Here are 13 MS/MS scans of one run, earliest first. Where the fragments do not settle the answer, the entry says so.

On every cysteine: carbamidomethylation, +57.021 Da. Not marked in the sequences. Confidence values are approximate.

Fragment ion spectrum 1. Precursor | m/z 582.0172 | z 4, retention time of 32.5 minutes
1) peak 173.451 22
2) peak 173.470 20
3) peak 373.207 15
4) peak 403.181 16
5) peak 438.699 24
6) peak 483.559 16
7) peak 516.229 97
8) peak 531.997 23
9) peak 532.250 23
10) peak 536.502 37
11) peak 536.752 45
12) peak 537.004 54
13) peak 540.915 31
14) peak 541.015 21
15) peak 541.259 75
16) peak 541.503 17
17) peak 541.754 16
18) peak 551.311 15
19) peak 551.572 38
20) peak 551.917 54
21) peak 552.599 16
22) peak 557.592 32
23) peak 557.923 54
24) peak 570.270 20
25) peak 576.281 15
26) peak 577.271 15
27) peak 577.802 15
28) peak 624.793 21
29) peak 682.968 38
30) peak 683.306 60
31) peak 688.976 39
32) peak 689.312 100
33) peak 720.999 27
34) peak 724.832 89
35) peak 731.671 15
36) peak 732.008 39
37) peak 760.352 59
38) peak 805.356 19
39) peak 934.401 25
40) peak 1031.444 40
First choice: MKPAM(+15.99)ETAAEENTEQSQERK as its M+1 isotope (confidence 60%); M(+15.99)KPAMETAAEENTEQSQERK as its M+1 isotope (confidence 30%)
Interpreted peaks (top candidate):
y11++ 689.312
y12++ 724.832
y13++ 760.352
y18+++ 688.976
y19+++ isotope 732.008
y14+++ 540.915
b8++ 438.699
y10++ 624.793
b7 805.356
y12+++ 483.559
b7++ 403.181
parent-H2O++++ 577.271
y19+++ 731.671

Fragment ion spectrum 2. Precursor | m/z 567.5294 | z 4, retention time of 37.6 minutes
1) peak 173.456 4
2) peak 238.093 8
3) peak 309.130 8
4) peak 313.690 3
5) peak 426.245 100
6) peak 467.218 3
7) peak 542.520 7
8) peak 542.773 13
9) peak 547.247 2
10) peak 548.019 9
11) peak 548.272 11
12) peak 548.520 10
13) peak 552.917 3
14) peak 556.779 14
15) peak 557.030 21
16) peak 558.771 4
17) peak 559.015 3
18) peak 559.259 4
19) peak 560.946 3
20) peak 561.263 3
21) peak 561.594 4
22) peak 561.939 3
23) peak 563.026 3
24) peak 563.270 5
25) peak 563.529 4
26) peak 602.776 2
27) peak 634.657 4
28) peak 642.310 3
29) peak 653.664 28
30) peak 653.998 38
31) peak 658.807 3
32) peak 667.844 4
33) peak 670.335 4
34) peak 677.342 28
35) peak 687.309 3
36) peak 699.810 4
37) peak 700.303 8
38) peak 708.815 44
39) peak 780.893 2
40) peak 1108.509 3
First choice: (+43.01)-GHAGGQRPEPSSPDGPAPPTRR (confidence 30%)
Interpreted peaks:
y8++ 426.245
b14++ 708.815
y19+++ isotope 653.998
y19+++ 653.664
y20+++ 677.342
y21++++ isotope 542.773
b2 238.093
b14-NH3++ 700.303
b3 309.130
y21++++ 542.520
parent-NH3++++ 563.270
y13++ 667.844
b14-H2O++ 699.810
y18+++ 634.657
b11++ 559.259
parent-H2O++++ 563.026
y5++ 313.690
b9++ 467.218
y15++ 780.893
b12++ 602.776

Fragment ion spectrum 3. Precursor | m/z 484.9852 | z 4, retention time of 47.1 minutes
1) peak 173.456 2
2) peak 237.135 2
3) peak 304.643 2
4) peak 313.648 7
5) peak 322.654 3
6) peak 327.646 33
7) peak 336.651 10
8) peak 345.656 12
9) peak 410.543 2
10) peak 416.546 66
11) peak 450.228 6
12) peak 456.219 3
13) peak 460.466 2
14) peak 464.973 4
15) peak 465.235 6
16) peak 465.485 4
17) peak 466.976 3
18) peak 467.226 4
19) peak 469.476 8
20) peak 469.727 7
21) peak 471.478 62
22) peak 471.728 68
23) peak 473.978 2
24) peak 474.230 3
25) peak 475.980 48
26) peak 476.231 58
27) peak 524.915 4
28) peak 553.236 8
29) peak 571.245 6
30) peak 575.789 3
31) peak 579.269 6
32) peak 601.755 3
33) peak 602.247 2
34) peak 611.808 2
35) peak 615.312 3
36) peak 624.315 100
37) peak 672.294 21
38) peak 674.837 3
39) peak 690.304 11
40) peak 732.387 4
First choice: EN(+0.98)RTSTPVRSPGGSTMMK (confidence 55%)
Interpreted peaks:
y12++ 624.315
y12+++ 416.546
b6-H2O 672.294
b6++ 345.656
b6 690.304
b6-H2O++ 336.651
b5-H2O 571.245
y13+++ 450.228
y12-H2O++ 615.312
y11++ 575.789
y13++ 674.837

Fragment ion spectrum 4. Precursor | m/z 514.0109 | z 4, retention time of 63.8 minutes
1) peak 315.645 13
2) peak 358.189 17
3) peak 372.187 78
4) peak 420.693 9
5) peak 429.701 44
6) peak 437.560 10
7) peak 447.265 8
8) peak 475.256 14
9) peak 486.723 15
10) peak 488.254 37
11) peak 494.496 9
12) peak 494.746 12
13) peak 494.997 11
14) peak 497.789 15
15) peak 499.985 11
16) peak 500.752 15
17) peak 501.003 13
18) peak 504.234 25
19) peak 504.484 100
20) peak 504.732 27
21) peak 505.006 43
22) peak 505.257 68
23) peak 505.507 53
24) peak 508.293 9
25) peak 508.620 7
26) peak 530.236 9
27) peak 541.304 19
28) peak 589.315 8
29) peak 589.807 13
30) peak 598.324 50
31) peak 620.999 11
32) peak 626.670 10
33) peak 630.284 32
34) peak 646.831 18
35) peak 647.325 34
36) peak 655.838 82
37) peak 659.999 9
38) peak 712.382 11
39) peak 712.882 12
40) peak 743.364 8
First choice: SRPSSDLN(+0.98)NSTLQSPAHLK (confidence 75%)
Interpreted peaks:
y12++ 655.838
b7++ 372.187
y11++ 598.324
b8++ 429.701
y12-NH3++ 647.325
b6 630.284
y10++ 541.304
y12-H2O++ 646.831
y9++ 497.789
b9++ 486.723
y13+++ 475.256
y11-NH3++ 589.807
b6++ 315.645
y13++ isotope 712.882
y13++ 712.382
y12+++ 437.560
b10++ 530.236
b8-H2O++ 420.693
y11-H2O++ 589.315
b7 743.364
y8++ 447.265

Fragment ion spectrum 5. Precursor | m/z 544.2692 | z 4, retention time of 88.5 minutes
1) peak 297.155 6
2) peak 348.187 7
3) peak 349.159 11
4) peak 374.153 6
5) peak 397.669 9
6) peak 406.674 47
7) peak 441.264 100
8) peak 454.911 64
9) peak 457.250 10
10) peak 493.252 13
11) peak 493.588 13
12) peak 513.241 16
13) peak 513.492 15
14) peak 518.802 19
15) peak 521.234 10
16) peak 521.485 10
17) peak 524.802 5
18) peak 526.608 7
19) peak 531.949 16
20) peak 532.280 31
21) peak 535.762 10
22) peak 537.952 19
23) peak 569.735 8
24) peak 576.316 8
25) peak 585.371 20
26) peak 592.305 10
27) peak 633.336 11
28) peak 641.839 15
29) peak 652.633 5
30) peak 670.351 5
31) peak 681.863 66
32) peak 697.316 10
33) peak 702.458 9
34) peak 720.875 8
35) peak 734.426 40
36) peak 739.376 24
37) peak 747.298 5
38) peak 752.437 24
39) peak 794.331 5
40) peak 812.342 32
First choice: SIHETEDPNDNRYLLVMK (confidence 90%)
Mods: none; Elemental formula: C93H148N26O32S; Precursor mass error: +0.1 ppm; Bonds covered: 5 of 17
Interpreted peaks:
y11++ 681.863
y11+++ 454.911
b7++ 406.674
b7 812.342
y12++ 739.376
y8++ 518.802
y12+++ isotope 493.588
y12+++ 493.252
y10++ 633.336
b6++ 349.159
b6 697.316
b7-H2O++ 397.669
b10++ 569.735
y9++ 576.316
b7-H2O 794.331

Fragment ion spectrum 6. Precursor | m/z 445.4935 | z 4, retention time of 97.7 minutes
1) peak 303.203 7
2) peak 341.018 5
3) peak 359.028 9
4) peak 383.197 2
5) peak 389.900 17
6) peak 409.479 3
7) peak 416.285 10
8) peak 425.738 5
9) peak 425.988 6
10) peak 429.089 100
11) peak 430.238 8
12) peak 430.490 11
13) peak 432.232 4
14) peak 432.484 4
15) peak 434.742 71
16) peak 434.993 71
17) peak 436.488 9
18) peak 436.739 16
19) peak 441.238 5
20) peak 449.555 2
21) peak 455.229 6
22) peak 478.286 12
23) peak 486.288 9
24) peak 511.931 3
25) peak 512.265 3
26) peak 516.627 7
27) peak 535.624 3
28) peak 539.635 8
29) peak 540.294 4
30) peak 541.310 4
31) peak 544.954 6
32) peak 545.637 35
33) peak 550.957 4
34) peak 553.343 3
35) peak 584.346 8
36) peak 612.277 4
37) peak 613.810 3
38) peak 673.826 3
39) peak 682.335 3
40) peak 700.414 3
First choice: (+43.01)-TSDHKPVSALFHIGVK (confidence 60%); TSDHK(+43.01)PVSALFHIGVK (confidence 10%)
Interpreted peaks (top candidate):
y15+++ 545.637
y11+++ 389.900
y13+++ 478.286
y4 416.285
y9++ 486.288
y11++ 584.346
y14+++ 516.627
y3 303.203
b12+++ 455.229
b15+++ 544.954
parent-NH3++++ 441.238
b5 612.277
b12++ 682.335
y5 553.343
y6 700.414
b14+++ isotope 512.265
b11++ 613.810
y15++++ 409.479
b12-NH3++ 673.826
b14+++ 511.931

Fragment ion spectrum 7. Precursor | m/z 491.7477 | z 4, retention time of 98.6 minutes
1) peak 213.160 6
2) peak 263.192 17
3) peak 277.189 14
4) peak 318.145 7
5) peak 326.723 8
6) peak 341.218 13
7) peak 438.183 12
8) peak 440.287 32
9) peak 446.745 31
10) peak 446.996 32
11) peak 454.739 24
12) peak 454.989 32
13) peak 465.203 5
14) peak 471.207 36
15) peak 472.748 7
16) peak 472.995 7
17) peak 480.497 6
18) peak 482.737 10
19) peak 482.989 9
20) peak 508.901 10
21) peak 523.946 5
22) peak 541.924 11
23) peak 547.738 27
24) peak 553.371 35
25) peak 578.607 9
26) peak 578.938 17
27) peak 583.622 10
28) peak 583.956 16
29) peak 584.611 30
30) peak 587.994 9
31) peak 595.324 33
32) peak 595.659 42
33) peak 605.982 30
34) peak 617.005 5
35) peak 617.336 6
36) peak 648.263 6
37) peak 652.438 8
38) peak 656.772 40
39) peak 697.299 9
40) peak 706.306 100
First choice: VLQVIVW(+31.99)GDYGRM(+15.99)DHK (confidence 40%)
Interpreted peaks:
y11++ 706.306
y10++ 656.772
y11+++ 471.207
b5 553.371
b4 440.287
y14+++ 584.611
y9++ 547.738
b3 341.218
y10+++ 438.183
y13+++ 541.924
y12+++ 508.901
y11-H2O++ 697.299
b6 652.438
internal VW(+31.99) 318.145
b2 213.160
y10-NH3++ 648.263

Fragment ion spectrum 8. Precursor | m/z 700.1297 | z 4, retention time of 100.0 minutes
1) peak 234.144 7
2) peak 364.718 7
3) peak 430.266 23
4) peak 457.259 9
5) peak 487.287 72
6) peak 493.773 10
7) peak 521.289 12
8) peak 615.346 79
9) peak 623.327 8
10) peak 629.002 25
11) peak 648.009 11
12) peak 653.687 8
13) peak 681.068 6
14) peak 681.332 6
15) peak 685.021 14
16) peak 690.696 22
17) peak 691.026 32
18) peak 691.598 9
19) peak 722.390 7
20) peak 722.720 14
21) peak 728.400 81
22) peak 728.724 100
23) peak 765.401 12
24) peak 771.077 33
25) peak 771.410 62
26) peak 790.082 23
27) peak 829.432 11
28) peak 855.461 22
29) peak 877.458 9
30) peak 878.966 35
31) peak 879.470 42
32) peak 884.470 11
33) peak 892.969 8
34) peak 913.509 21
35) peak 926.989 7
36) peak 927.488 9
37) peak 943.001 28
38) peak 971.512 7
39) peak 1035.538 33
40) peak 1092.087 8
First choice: KLGLVGW(+31.99)VQNTDRGTVQGQLQGPVSK (confidence 35%)
Interpreted peaks:
y6 615.346
y5 487.287
b21+++ isotope 771.410
b16++ isotope 879.470
b16++ 878.966
b21+++ 771.077
b19++ 1035.538
b19+++ isotope 691.026
b17++ 943.001
b17+++ 629.002
b22+++ 790.082
y4 430.266
b19+++ 690.696
b24+++ 855.461
y9 913.509
y10++ 521.289
b15++ 829.432
b25+++ 884.470
b18+++ 648.009
y9++ 457.259
b20++ 1092.087
y17++ 892.969
y7++ 364.718
y2 234.144
b18++ 971.512

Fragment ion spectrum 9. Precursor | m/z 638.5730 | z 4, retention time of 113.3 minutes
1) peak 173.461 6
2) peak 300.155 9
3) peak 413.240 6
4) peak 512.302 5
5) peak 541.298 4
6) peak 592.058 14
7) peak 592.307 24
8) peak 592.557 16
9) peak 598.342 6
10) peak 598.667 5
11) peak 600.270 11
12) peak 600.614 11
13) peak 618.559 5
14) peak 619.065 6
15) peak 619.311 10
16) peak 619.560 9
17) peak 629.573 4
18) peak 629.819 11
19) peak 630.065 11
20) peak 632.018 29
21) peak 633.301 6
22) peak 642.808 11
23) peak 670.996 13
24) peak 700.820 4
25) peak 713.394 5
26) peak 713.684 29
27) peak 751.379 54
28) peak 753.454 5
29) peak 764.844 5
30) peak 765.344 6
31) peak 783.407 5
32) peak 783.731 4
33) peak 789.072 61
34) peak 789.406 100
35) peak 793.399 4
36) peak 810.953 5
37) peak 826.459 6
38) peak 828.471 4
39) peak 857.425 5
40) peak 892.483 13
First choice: GEILQIVNREDPNW(+31.99)WQASHVK (confidence 15%); GEILQIVNREDPNWW(+31.99)QASHVK (confidence 15%)
Interpreted peaks (top candidate):
y19+++ isotope 789.406
y19+++ 789.072
y18+++ 751.379
y17+++ 713.684
y19++++ isotope 592.307
y19++++ 2nd isotope 592.557
y19++++ 592.058
y16+++ 670.996
y10++ 642.808
b3 300.155
b4 413.240
y12++ isotope 765.344
y15+++ 633.301
b9++ 512.302
y12++ 764.844
b7 753.454
b5 541.298

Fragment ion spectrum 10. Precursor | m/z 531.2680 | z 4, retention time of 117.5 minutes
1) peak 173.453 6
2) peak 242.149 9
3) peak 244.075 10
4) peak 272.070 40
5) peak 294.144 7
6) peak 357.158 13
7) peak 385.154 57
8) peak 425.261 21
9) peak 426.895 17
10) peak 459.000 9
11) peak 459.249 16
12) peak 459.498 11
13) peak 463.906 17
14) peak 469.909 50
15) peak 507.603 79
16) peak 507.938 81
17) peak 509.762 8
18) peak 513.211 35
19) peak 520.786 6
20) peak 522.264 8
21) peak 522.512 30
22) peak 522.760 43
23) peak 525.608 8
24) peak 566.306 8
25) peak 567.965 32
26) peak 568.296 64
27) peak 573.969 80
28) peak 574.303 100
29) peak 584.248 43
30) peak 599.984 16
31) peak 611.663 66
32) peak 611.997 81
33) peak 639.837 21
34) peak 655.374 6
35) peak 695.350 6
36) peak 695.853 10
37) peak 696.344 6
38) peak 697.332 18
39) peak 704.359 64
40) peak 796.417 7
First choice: ECLQALEFLHS(+27.99)NQVIHR (confidence 80%)
Interpreted peaks:
y14+++ isotope 574.303
y15+++ isotope 611.997
y12+++ isotope 507.938
y14+++ 573.969
y12+++ 507.603
y15+++ 611.663
y11++ 704.359
b3-H2O 385.154
y11+++ 469.909
b5-H2O 584.248
b2-H2O 272.070
b4-H2O 513.211
y3 425.261
y10++ 639.837
b6-H2O 697.332
y10+++ 426.895
y15++++ isotope 459.249
y15++++ 2nd isotope 459.498
y11-NH3++ 695.853
y15++++ 459.000
internal LQ 242.149
y8++ 509.762
y9++ 566.306
y13++ 796.417
y11-H2O++ 695.350

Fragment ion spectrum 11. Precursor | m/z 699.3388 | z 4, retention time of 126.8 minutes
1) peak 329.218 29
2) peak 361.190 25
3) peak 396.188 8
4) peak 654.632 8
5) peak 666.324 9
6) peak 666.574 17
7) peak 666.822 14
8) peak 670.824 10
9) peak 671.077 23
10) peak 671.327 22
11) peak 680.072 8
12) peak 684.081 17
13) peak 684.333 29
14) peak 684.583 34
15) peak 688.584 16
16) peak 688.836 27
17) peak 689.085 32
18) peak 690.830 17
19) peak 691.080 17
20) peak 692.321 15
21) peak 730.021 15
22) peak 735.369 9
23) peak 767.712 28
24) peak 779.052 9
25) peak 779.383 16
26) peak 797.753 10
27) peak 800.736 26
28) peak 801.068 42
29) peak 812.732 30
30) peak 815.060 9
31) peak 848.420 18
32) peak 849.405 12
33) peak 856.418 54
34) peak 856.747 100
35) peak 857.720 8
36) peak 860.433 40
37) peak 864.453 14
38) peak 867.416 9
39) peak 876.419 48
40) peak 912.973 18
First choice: not identified

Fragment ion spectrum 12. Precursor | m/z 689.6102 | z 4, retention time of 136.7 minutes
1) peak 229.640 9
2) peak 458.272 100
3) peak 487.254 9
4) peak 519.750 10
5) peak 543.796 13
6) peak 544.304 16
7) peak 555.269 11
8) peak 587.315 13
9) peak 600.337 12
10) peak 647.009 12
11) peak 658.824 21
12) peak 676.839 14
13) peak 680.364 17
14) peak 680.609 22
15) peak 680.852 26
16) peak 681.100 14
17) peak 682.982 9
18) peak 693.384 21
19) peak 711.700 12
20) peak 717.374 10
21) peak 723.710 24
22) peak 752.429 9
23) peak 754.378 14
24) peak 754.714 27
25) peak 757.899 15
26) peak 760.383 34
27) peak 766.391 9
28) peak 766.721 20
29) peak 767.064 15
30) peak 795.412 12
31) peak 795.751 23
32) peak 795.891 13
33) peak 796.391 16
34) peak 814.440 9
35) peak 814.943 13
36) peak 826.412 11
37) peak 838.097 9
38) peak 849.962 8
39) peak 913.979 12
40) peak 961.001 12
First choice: ELQSQGRQEALEWLIRETEPVSR as its M+1 isotope (confidence 99%)
Mods: none; Elemental formula: C118H192N36O40; Bonds covered: 12 of 22
Interpreted peaks:
y4 458.272
y18+++ 723.710
y20+++ isotope 795.751
y11++ 693.384
b19+++ isotope 766.721
y12++ 757.899
y9++ 543.796
y5 587.315
y13++ isotope 814.943
y10++ 600.337
b16-NH3++ 961.001
y20+++ 795.412
b14-NH3++ 826.412
b10-H2O++ 555.269
b9-H2O++ 519.750
b19+++ 766.391
y4++ 229.640
y13++ 814.440
y21+++ 838.097
y8++ 487.254
y14++ 849.962

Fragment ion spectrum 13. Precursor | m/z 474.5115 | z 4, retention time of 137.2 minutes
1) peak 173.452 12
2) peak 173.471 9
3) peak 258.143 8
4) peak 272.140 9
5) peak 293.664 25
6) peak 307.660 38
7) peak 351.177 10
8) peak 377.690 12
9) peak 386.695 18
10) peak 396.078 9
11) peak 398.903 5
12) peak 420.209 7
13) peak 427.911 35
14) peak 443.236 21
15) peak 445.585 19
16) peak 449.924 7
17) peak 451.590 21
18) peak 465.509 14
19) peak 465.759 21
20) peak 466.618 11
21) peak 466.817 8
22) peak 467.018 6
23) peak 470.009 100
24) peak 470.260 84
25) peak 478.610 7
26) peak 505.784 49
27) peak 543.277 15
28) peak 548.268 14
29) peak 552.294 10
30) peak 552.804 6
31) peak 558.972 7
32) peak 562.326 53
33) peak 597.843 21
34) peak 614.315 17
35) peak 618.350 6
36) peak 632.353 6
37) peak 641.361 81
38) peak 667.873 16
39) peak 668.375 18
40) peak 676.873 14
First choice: GKEEVASALVHILQS(+27.99)TGK (confidence 25%); GKEEVASALVHILQST(+27.99)GK (confidence 15%)
Interpreted peaks (top candidate):
parent-H2O++++ 470.009
parent-NH3++++ 470.260
y12++ 641.361
y10++ 562.326
y9++ 505.784
b6++ 307.660
y12+++ 427.911
b9++ 443.236
y13+++ 451.590
y11++ 597.843
y13-NH3++ 668.375
b8++ 386.695
b6 614.315
y13-H2O++ 667.873
b5 543.277
y13++ 676.873
y5 548.268
b8-H2O++ 377.690
b11-H2O++ 552.294
b7++ 351.177
b5++ 272.140
internal KE 258.143
y4 420.209
b13+++ 449.924
y12-H2O++ 632.353
y11+++ 398.903

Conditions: Organism(s): Mus musculus. Cross-linking mass spectrometry with the MS-cleavable cross-linker DSSO was used to map protein-protein interactions and complex architecture in synaptosome and microsome fractions from mouse hippocampus and cerebellum. Each preparation was fractionated by strong cation exchange and the later, higher-charged fractions were analysed by LC-MS. Experimental condition: run type: fraction series; strain: C57BL/6; material: hippocampus; extract: synaptosome fraction; treatment: DSSO cross-linking; fraction: SCX fraction 18. Digestion was done with trypsin. MS2 spectra: CID, acquired on LTQ Orbitrap Elite.